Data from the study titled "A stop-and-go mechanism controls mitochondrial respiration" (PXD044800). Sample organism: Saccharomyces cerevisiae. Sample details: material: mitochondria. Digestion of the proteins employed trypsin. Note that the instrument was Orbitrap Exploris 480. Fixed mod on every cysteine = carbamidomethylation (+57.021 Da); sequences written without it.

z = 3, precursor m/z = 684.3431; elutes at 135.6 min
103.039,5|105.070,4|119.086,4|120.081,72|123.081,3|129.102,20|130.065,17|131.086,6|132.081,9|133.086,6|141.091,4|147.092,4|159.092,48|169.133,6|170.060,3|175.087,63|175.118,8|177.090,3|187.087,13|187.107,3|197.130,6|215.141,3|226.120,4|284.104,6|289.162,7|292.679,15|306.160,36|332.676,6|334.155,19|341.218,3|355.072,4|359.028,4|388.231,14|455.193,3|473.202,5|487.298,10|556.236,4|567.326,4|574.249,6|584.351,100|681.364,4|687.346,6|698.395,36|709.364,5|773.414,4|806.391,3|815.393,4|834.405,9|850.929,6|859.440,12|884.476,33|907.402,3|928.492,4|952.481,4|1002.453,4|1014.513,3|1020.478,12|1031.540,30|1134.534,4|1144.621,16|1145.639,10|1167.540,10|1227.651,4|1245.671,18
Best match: FWGDGDKTLFWNPVVNR
Confidence: near certain, 99%
Error: +0.7 ppm; Share of listed intensity explained: 67%; Protein: Cytochrome c oxidase subunit 13, mitochondrial (COX13, P32799); Location: 107-123; Taxon: Saccharomyces cerevisiae
Annotation:
103.039,5 <?>|105.070,4 <?>|119.086,4 <?>|120.081,72 <immonium F>|123.081,3 <?>|129.102,20 <?>|130.065,17 <?>|131.086,6 <?>|132.081,9 <?>|133.086,6 <?>|141.091,4 <?>|147.092,4 <?>|159.092,48 <immonium W>|169.133,6 <int. PV-CO>|170.060,3 <?>|175.087,63 <?>|175.118,8 <y1>|177.090,3 <?>|187.087,13 <?>|187.107,3 <?>|197.130,6 <int. PV>|215.141,3 <int. TL>|226.120,4 <?>|284.104,6 <?>|289.162,7 <y2>|292.679,15 <y5++>|306.160,36 <a2>|332.676,6 <?>|334.155,19 <b2>|341.218,3 <?>|355.072,4 <?>|359.028,4 <?>|388.231,14 <y3>|455.193,3 <?>|473.202,5 <?>|487.298,10 <y4>|556.236,4 <?>|567.326,4 <y5-NH3>|574.249,6 <?>|584.351,100 <y5>|681.364,4 <y6-NH3>|687.346,6 <?>|698.395,36 <y6>|709.364,5 <?>|773.414,4 <y13++>|806.391,3 <?>|815.393,4 <?>|834.405,9 <?>|850.929,6 <y15-NH3++>|859.440,12 <y15++>|884.476,33 <y7>|907.402,3 <b8>|928.492,4 <?>|952.481,4 <y16++>|1002.453,4 <?>|1014.513,3 <y8-NH3>|1020.478,12 <b9>|1031.540,30 <y8>|1134.534,4 <?>|1144.621,16 <y9>|1145.639,10 <?>|1167.540,10 <b10>|1227.651,4 <y10-H2O>|1245.671,18 <y10>